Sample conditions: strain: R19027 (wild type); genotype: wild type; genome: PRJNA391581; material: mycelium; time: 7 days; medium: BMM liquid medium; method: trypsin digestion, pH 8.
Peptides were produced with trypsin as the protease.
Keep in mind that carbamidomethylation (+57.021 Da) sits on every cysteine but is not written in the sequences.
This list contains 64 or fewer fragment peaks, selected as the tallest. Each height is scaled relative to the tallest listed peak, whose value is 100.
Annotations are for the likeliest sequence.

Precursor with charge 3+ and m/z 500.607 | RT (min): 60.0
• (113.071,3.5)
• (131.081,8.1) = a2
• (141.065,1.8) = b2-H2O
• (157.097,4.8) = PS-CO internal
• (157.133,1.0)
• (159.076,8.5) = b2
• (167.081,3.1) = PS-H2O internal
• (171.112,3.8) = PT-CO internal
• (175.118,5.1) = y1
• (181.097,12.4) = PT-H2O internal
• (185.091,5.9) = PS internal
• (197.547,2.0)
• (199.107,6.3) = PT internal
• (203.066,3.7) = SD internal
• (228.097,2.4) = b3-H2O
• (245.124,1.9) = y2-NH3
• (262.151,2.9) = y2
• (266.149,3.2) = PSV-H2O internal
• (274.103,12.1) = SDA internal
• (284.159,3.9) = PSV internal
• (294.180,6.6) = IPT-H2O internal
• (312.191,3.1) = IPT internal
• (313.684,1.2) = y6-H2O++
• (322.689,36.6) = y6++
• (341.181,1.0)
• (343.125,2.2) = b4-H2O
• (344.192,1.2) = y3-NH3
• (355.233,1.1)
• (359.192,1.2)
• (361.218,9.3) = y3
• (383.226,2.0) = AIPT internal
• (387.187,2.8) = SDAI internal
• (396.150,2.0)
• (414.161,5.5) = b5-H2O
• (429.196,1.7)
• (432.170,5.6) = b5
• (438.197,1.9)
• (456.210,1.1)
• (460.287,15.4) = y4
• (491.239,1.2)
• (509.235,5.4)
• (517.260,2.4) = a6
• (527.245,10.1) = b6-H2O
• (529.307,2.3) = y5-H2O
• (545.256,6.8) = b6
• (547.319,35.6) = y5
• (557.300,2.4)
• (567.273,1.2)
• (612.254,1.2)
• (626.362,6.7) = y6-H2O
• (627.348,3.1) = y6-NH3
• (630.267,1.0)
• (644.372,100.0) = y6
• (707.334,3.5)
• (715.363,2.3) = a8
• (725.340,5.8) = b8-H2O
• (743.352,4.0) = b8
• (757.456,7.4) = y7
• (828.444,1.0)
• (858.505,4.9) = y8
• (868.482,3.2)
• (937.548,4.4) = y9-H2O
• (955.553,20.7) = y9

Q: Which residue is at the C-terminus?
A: Arginine, i.e. R.

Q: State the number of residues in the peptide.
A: It has 15 residues.

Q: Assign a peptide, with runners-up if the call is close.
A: GTSDAIPTLPSVVSR
Confidence: 99%